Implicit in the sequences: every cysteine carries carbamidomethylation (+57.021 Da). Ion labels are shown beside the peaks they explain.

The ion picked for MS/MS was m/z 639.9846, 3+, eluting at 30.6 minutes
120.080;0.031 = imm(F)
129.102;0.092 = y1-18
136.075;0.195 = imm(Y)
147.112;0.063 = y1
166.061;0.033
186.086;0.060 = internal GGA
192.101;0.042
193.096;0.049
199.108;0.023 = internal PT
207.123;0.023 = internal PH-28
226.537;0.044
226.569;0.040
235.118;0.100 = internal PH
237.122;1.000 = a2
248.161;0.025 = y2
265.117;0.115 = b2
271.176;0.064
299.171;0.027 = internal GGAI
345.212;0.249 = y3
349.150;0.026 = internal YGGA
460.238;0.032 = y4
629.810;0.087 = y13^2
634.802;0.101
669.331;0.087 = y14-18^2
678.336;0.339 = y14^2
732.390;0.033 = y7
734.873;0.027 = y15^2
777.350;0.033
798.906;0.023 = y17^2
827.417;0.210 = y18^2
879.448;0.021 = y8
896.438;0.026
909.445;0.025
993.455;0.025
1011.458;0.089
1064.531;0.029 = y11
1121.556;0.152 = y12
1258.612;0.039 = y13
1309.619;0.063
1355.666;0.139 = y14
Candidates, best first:
#1 TYGGAIPHGGGAFSGKDPTK: confident
Molecular formula: C85H128N24O27
Monoisotopic mass: 1916.9381 Da
Matched intensity: 84%
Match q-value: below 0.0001
From protein: S-adenosylmethionine synthase (metK, H9UAG0)
Species: Fervidobacterium pennivorans
Cleavage: one end was not made by the enzyme
Stretches of unproven order: T1-Y2, G4-A5, G10-A12, S14-K16

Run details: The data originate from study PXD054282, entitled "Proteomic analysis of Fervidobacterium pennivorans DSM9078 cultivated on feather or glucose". Sample species: Fervidobacterium pennivorans DSM 9078. Recorded for this sample: strain: DSM 9078; genome: CP003260. The digesting enzyme was trypsin. What were the spectra measured on? Orbitrap Exploris 480.